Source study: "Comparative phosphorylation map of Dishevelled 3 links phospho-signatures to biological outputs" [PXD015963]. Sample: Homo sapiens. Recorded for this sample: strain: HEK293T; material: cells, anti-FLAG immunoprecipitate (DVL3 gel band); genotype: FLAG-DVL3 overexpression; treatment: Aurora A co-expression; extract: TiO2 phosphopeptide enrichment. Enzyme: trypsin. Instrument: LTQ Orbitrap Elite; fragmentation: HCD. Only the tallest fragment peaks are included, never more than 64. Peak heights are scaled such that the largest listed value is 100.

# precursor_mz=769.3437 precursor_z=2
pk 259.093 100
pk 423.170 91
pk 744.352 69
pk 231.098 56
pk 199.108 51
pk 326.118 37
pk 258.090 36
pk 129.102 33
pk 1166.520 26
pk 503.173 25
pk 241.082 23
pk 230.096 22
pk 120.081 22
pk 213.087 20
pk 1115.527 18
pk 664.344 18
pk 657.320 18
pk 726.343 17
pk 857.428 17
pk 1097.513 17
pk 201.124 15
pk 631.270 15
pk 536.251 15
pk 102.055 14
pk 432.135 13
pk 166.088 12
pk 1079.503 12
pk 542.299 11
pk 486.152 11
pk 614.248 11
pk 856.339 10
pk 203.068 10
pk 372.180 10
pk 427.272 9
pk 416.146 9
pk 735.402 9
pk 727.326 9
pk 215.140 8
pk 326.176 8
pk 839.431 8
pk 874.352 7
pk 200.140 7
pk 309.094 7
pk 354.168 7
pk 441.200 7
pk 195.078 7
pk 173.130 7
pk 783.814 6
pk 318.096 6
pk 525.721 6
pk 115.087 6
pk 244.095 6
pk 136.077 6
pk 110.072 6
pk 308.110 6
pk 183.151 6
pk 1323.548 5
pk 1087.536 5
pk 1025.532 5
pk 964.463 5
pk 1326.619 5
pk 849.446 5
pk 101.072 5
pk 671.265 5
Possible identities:
  EEISDDNAKLPC(cam)F (0.99)
Calculated mass: 1536.6766 Da | Precursor mass error: -2.5 ppm | Share of listed intensity explained: 60% | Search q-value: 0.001 | Protein match: Segment polarity protein dishevelled homolog DVL-3 (DVL3, Q92997)
Interpreted peaks:
* 166.09 = y1
* 326.12 = y2
* 423.17 = y3
* 536.25 = y4
* 664.34 = y5
* 964.46 = y8
* 1079.50 = y9
* 1166.52 = y10
* 259.09 = b2
* 372.18 = b3
* 874.35 = b8
* 1115.53 = b10
* 308.11 = y2-H2O
* 241.08 = b2-H2O
* 354.17 = b3-H2O
* 441.20 = b4-H2O
* 671.27 = b6-H2O
* 856.34 = b8-H2O
* 1097.51 = b10-H2O
* 102.06 = a1
* 231.10 = a2
* 1087.54 = a10
* 173.13 = internal IS-CO
* 200.14 = internal AK
* 201.12 = internal IS
* 203.07 = internal SD
* 230.10 = internal PC(cam)-CO
* 258.09 = internal PC(cam)
* 318.10 = internal SDD
* 416.15 = internal DDNA
* 432.14 = internal SDDN
* 120.08 = imm. F